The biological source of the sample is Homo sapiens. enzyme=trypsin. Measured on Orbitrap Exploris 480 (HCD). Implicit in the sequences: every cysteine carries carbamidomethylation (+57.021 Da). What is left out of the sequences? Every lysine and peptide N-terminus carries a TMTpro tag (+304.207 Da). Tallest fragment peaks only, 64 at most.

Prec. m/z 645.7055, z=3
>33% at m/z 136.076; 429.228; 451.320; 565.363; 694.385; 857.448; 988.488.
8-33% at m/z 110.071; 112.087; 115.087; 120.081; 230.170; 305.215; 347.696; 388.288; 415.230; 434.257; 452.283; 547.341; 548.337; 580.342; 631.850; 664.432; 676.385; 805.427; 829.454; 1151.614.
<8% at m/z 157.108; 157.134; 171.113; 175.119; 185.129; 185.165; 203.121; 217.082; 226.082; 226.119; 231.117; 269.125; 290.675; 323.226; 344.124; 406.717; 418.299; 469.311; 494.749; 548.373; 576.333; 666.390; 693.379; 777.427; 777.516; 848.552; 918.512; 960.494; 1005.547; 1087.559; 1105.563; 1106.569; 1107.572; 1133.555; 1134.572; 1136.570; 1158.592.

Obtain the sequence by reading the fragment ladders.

A precursor at m/z 645.7055 with charge 3+ means a neutral mass of 1934.095 Da.

Here is the y series, read from the C-terminus and starting from water plus a proton (19.018):
y1 451.320: +432.302 = K(+304.21)
y2 565.363: +114.043 = N
y3 664.432: +99.069 = V
y4 777.516: +113.084 = L/I
y5 848.552: +71.036 = A
What is left from the last y ion to MH+: 1086.55 = a stretch of undetermined residues

b ions: N-terminus first, starting mass one proton (1.007):
b1 452.283: +451.276 = F with the terminal +304.21
b2 580.342: +128.059 = Q
b3 694.385: +114.043 = N
b4 857.448: +163.063 = Y
b5 988.488: +131.040 = M
b6 1087.559: +99.071 = V
b7 1158.592: +71.033 = A

Result: FQNYMVALVNK, 1934.094 Da (calculated). Caveat: nothing in these steps tells L from I.

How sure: 99%
Explained peaks: 451.320 = y1 +K, 565.363 = y2 +N, 664.432 = y3 +V, 777.516 = y4 +L, 848.552 = y5 +A, 452.283 = b1 +F, 580.342 = b2 +Q, 694.385 = b3 +N, 857.448 = b4 +Y, 988.488 = b5 +M, 1087.559 = b6 +V, 1158.592 = b7 +A, 548.337 = y2-NH3, 666.390 = a3, 829.454 = a4, 960.494 = a5, 157.134 = int AL-CO, 171.113 = int VA, 185.129 = int AL, 203.121 = int MV-CO, 231.117 = int MV, 120.081 = imm. F, 136.076 = imm. Y, 305.215 = intact tag